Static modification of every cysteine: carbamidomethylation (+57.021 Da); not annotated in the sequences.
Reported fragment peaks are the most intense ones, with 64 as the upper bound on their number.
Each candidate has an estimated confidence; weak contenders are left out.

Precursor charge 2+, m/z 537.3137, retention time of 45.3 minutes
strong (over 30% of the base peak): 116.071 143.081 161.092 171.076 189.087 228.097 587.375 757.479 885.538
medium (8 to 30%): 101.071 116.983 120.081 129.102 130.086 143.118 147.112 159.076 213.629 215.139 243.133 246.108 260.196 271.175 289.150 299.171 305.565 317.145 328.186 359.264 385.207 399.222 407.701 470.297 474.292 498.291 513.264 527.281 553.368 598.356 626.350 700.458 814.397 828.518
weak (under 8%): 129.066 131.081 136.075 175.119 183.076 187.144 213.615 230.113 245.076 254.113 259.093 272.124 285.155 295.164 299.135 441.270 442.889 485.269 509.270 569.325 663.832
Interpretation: STGAGIIDVIK
Estimated probability: 0.99
Also possible: none
Modifications: none | Error: +0.0 ppm | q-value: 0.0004 | From protein: Chitinase-like protein 3 (Chil3, O35744) | Protein positions: 182-192 | Organism: Mus musculus | Measured neutral mass: 1072.613 Da | Stretches of unproven order: S1-T2
Peak identities: 161.092 (a(2)), 885.538 (y(9)), 228.097 (b(3)-H2O), 757.479 (y(7)), 189.087 (b(2)), 587.375 (y(5)), 171.076 (b(2)-H2O), 147.112 (y(1)), 246.108 (b(3)), 474.292 (y(4)), 359.264 (y(3)), 260.196 (y(2)), 328.186 (internal-IDV), 130.086 (y(1)-NH3), 828.518 (y(8)), 399.222 (internal-GIID), 299.171 (internal-GAGI), 129.102 (y(1)-H2O), 101.071 (internal-GA-CO), 289.150 (a(4)), 700.458 (y(6)), 159.076 (internal-TG), 317.145 (b(4)), 129.066 (internal-GA), 230.113 (internal-TGA), 441.270 (internal-IIDV), 299.135 (b(4)-H2O), 131.081 (internal-TG-CO)

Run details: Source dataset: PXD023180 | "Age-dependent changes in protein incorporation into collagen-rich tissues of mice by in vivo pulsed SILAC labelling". Source species: Mus musculus. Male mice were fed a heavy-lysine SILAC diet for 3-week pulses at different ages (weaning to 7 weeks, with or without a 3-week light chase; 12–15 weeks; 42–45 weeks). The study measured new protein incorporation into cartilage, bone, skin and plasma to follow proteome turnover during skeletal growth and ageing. Recorded for this sample: treatment: pulsed SILAC heavy lysine diet. Protease used: trypsin. These are HCD spectra.